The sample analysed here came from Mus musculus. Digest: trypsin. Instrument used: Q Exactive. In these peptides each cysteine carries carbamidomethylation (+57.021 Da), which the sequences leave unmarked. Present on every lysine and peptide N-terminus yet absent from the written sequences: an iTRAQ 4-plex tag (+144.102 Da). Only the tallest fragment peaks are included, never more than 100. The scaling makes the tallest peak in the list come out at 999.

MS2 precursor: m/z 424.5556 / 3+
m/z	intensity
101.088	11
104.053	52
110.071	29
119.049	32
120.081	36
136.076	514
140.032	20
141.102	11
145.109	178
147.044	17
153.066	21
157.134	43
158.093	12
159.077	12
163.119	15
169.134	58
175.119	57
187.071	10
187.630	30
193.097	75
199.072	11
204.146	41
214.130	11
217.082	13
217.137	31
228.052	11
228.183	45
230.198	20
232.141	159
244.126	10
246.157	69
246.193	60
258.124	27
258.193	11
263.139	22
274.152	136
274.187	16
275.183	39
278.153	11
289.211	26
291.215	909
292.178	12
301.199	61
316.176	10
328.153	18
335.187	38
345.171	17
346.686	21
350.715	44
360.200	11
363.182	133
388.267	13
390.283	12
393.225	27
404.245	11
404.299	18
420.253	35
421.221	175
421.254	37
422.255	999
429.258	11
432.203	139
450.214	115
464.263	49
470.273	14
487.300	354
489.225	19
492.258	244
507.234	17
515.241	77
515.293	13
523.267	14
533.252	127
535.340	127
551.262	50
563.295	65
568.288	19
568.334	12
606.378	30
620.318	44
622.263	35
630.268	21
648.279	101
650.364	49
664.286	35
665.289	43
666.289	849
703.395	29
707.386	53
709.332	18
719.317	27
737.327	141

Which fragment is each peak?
{"291.215": "y1", "422.255": "y2", "535.340": "y3", "606.378": "y4", "232.141": "b1", "363.182": "b2", "450.214": "b3", "551.262": "b4", "666.289": "b5", "737.327": "b6", "274.187": "y1-NH3", "404.245": "y2-H2O", "703.395": "y5-H2O", "345.171": "b2-H2O", "432.203": "b3-H2O", "533.252": "b4-H2O", "648.279": "b5-H2O", "719.317": "b6-H2O", "204.146": "a1", "335.187": "a2", "523.267": "a4", "709.332": "a6", "159.077": "int(DA-CO)", "187.071": "int(DA)", "199.072": "int(TD-H2O)", "217.082": "int(TD)", "104.053": "M immonium", "145.109": "tag ion"}

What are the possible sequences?
SMSTDALMK (very high, 99%)